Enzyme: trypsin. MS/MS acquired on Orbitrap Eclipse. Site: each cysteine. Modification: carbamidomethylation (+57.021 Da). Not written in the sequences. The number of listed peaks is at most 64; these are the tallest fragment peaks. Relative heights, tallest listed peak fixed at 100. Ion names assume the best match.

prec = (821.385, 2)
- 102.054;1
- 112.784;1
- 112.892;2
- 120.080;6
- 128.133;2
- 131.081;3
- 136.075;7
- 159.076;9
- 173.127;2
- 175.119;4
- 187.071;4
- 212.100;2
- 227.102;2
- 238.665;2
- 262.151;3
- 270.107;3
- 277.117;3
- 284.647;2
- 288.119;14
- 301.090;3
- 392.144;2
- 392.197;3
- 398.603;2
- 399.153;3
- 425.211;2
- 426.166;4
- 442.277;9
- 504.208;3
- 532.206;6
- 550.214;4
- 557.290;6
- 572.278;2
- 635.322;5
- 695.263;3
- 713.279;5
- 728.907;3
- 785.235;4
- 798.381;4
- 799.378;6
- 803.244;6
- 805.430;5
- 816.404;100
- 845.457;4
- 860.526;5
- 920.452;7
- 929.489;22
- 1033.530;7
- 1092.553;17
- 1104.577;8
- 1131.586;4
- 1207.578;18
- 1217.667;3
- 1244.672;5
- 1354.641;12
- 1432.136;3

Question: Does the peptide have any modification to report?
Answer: No, nothing to report.

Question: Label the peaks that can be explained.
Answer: 175.12 (y1), 262.15 (y2), 425.21 (y3), 572.28 (y4), 816.40 (y6), 929.49 (y7), 1092.55 (y8), 1207.58 (y9), 1354.64 (y10), 159.08 (b2), 288.12 (b3), 550.21 (b5), 713.28 (b6), 799.38 (y6-NH3), 270.11 (b3-H2O), 532.21 (b5-H2O), 695.26 (b6-H2O), 131.08 (a2), 187.07 (GE internal), 277.12 (EF internal), 392.14 (EFD internal), 392.20 (PFF internal), 426.17 (FDY internal), 102.05 (imm(E)), 120.08 (imm(F)), 136.08 (imm(Y))

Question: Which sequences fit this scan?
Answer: TGEFDYIPFFYSR 0.99

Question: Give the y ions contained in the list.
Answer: y1, y2, y3, y4, y6, y7, y8, y9 and y10.

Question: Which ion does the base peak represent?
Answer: m/z 816.404 represents y6, namely the last 6 residues (PFFYSR), charge 1+.

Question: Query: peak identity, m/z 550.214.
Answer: It is b5 at m/z 550.214: the first 5 residues (TGEFD), charge 1+.